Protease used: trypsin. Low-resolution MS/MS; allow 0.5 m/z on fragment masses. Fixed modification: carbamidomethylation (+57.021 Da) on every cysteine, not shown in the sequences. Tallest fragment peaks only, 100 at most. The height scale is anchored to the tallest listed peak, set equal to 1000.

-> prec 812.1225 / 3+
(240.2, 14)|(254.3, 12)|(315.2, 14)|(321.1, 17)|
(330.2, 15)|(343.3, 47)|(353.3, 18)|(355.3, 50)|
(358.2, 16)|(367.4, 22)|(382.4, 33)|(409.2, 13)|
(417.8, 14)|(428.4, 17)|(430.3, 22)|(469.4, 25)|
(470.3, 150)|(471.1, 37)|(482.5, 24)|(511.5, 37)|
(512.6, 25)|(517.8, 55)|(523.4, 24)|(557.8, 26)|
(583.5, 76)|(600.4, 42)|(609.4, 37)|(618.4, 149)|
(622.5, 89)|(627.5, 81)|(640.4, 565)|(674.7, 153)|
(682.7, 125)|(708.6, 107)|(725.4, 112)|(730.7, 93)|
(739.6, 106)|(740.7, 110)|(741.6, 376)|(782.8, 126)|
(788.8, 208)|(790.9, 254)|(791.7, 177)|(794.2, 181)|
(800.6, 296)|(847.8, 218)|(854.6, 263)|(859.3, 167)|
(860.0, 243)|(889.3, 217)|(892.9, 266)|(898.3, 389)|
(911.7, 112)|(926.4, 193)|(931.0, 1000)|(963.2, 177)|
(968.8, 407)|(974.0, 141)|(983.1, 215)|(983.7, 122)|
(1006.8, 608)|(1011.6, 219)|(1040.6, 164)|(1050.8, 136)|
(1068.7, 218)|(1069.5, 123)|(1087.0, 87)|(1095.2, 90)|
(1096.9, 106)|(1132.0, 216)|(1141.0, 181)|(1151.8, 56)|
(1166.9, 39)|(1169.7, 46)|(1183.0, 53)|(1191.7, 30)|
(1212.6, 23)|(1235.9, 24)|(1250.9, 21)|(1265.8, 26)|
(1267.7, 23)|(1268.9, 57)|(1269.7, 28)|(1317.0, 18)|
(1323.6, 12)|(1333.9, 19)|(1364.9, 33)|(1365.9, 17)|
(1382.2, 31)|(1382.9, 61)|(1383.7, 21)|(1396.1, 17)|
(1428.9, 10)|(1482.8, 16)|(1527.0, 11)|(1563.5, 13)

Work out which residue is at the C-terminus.
It is lysine (K).

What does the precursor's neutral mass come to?
Computed: 2433.346 Da. Method: (m/z − 1.00728) × 3.

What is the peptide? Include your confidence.
#1 R[Label:13C(6)15N(4)]VSGITDLSINSIDVLTGLDTVK[Label:13C(6)15N(2)] (near certain, 99%)

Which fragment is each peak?
* 355.3 = y3
* 470.3 = y4
* 583.5 = y5
* 640.4 = y6
* 854.6 = y8
* 1068.7 = y10
* 1268.9 = y12
* 1382.9 = y13
* 353.3 = b3
* 523.4 = b5
* 1166.9 = b11
* 627.5 = b12 2+
* 790.9 = b15 2+
* 847.8 = b16 2+
* 898.3 = b17 2+
* 926.4 = b18 2+
* 983.1 = b19 2+
* 1040.6 = b20 2+
* 1141.0 = b22 2+
* 622.5 = y6-H2O
* 1050.8 = y10-H2O
* 1364.9 = y13-H2O
* 618.4 = b12-H2O 2+
* 889.3 = b17-H2O 2+
* 382.4 = a4
* 911.7 = a9
* 739.6 = b7 or y14-H2O 2+
* 741.6 = y7 or b14 2+
* 471.1 = y4 13C
* 1069.5 = y10 13C
* 1269.7 = y12 13C
* 1365.9 = y13-H2O 13C

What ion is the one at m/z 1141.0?
The peak at m/z 1141.0 is assigned to b22 2+, which represents the first 22 residues (RVSGITDLSINSIDVLTGLDTV), charge 2+.